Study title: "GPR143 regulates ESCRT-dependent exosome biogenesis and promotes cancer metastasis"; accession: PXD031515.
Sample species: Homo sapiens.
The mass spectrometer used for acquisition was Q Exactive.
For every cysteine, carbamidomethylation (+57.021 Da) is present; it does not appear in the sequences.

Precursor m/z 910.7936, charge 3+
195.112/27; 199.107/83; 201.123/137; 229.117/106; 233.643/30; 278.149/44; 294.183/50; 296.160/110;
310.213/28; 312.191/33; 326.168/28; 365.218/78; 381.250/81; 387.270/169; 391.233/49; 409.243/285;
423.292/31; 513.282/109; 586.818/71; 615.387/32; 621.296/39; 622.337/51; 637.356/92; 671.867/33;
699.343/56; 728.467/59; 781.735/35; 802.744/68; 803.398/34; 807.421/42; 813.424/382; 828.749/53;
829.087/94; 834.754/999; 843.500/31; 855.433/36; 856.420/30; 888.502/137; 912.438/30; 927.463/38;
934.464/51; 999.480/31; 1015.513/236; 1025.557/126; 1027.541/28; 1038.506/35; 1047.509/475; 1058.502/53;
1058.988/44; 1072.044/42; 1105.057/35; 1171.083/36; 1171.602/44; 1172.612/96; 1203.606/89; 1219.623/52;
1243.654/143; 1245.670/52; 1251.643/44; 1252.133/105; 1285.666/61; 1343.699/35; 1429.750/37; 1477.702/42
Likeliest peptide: VEPPTIPEGYAM[+15.9949]SVAFHCLLDLVR
Certainty: confident, 99%
Next best: none found
Modifications: oxidation on M12 | Monoisotopic mass: 2729.3557 Da | Mass error: +1.2 ppm | Explained intensity: 68% | Bonds covered: 13 of 23 | Protein match: Protein MON2 homolog (MON2, Q7Z3U7) | Residues: 474-497 | Measured neutral mass: 2729.359 Da | Residues whose order the peaks leave open: V1-E2, P4-I6, P7-E8, G9-M12, L20-D21, L22-R24
Fragment assignments:
ion	m/z
y22^3+	834.75
y18^2+	1047.51
internal PPTI	409.24
y18-CH4SO^2+	1015.51
y3	387.27
y10	1243.65
y7	888.50
a2	201.12
y8	1025.56
internal PPT	296.16
y8^2+	513.28
b2	229.12
y22^2+ isotope	1252.13
y9	1172.61
b6	637.36
y9^2+	586.82
y6	728.47
b19^2+	1058.50
y22-CH4SO^2+	1219.62
y16^2+	934.46
y10^2+	622.34
internal PTI-H2O	294.18
b19^2+ isotope	1058.99
y22^2+	1251.64
internal PPT-H2O	278.15
y12	1429.75
y18-H2O^2+	1038.51
internal PTI	312.19
y11^2+	671.87
y5	615.39
b3	326.17